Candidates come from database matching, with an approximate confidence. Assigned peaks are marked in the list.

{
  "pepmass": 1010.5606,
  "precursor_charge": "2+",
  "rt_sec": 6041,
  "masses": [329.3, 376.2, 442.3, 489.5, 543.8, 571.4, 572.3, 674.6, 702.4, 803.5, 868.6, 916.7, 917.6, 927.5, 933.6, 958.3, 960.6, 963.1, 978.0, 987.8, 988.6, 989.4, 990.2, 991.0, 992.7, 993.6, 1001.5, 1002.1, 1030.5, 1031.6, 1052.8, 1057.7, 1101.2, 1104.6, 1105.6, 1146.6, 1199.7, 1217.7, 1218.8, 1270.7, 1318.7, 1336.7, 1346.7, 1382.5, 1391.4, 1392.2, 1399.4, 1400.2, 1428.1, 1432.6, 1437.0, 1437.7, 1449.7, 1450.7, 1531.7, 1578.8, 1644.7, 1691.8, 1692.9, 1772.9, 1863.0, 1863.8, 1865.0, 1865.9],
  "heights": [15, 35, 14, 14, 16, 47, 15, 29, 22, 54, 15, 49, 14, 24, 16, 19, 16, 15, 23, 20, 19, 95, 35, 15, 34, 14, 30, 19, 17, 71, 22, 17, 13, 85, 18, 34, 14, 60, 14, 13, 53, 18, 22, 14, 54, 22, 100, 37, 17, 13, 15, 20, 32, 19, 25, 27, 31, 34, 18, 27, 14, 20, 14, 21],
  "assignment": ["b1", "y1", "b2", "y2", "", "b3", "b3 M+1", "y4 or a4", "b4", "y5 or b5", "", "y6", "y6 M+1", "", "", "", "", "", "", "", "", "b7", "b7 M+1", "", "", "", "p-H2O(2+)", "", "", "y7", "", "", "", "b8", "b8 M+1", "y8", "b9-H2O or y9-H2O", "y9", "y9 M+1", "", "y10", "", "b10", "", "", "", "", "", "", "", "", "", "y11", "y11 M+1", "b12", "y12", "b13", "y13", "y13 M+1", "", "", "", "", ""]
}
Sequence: (tmt)-VLEMTADDLENALK(tmt) - firm
Chemical formula: C82[13C]8H152N18[15N]2O29S
Calculated mass: 2019.0964 Da
Precursor error: +5.1 ppm
Matched intensity: 58%
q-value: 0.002
Peptide ends: one end was not made by the enzyme

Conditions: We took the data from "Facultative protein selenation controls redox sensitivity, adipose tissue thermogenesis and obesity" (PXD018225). Source organism: Mus musculus. Enzyme used for proteolysis: trypsin. The peptide ions were fragmented by CID; the mass spectrometer was LTQ Orbitrap Velos. MS2 resolution: low (0.5 m/z tolerance).